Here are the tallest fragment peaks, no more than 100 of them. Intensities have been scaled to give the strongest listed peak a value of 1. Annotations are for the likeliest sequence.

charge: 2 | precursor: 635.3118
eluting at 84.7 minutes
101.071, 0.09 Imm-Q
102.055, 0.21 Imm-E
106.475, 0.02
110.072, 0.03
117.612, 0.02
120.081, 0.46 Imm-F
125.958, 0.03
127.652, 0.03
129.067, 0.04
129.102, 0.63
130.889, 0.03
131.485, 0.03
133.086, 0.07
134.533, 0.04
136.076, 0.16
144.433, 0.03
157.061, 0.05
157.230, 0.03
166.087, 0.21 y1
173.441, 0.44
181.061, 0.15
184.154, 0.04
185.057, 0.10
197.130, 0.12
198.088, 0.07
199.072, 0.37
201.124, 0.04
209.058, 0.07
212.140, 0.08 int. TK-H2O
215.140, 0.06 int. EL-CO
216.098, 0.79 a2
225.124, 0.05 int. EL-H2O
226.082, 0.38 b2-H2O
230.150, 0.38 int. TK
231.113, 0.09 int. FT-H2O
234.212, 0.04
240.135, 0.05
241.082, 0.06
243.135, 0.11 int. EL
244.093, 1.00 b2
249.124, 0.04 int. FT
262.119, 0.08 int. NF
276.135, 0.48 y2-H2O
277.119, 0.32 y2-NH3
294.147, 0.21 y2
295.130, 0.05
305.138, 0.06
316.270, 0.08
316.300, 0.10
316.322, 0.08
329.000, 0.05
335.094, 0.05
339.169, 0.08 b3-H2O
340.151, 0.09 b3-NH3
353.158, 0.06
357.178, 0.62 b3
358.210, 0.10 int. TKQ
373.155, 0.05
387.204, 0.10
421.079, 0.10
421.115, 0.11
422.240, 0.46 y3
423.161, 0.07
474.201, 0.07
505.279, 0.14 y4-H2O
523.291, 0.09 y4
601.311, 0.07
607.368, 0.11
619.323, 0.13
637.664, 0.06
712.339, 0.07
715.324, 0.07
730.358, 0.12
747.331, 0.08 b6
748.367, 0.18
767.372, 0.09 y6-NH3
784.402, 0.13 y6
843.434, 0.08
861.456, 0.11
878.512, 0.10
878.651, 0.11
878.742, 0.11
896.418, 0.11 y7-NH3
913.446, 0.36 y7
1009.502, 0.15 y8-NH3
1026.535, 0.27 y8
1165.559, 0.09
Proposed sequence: NELENFTKQF [99%]
PTMs: none; Elemental formula: C57H84N14O19; Explained intensity: 60%; Bonds covered: 7 of 9; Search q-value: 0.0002; Protein: Mitofusin-1 (MFN1, Q8IWA4); Precursor neutral mass: 1268.609 Da

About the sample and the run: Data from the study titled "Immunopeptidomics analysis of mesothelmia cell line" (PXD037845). Species of origin: Homo sapiens. Prep note: protease digestion skipped. MS used: Orbitrap Fusion.